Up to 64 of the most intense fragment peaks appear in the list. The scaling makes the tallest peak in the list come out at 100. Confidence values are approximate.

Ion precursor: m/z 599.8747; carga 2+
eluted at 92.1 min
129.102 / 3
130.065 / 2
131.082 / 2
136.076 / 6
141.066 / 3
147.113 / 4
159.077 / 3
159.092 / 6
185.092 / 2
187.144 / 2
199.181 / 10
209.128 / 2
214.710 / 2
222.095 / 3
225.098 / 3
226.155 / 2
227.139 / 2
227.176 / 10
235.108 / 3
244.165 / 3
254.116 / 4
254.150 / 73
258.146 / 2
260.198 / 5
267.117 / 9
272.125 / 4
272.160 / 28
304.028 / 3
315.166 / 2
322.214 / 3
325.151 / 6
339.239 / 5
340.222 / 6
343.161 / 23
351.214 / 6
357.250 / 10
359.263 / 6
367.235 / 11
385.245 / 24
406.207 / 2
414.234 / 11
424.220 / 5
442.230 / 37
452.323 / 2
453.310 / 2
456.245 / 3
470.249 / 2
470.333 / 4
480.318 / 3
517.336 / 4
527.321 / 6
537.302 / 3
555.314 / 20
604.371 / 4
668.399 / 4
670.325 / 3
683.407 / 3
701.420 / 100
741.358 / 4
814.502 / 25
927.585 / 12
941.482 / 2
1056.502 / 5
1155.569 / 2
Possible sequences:
1. GTILIPSSAVIK, probability 99%
Chemical formula: C55H99N13O16; Error: +1.3 ppm; Share of listed intensity explained: 77%; Backbone bonds with an ion: 9 of 11; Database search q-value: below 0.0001; Source protein: Cobalt-zinc-cadmium resistance protein (czcB, A0AAI8QG27); Position in protein: 292-303; Species: Helicobacter cinaedi; Residues whose order the peaks leave open: G1-T2, S8-A9
Peak annotations: y1 +K at 147.11 | y2 +I at 260.20 | y3 +V at 359.26 | y5 +SA at 517.34 | y6 +S at 604.37 | y7 +P at 701.42 | y7^2 at 351.21 | y8 +I at 814.50 | y9 +L at 927.59 | b2 +GT at 159.08 | b3 +I at 272.16 | b4 +L at 385.25 | y1-H2O at 129.10 | y7-H2O at 683.41 | b2-H2O at 141.07 | b3-H2O at 254.15 | b4-H2O at 367.24 | b5-H2O at 480.32 | a2 at 131.08 | a3 at 244.17 | a4 at 357.25 | int PS at 185.09 | int IL-CO at 199.18 | int IL at 227.18 | int SAV at 258.15 | int PSS at 272.13 | int PSSA at 343.16 | int PSSAV at 442.23 | int PSSAVI at 555.31

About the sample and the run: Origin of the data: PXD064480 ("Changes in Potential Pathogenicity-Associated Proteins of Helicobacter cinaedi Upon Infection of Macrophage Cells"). Organism: Helicobacter cinaedi CCUG 18818 = ATCC BAA-847. Experimental condition: strain: ATCC BAA-847. Proteins were digested with trypsin. What were the spectra measured on? Q Exactive HF.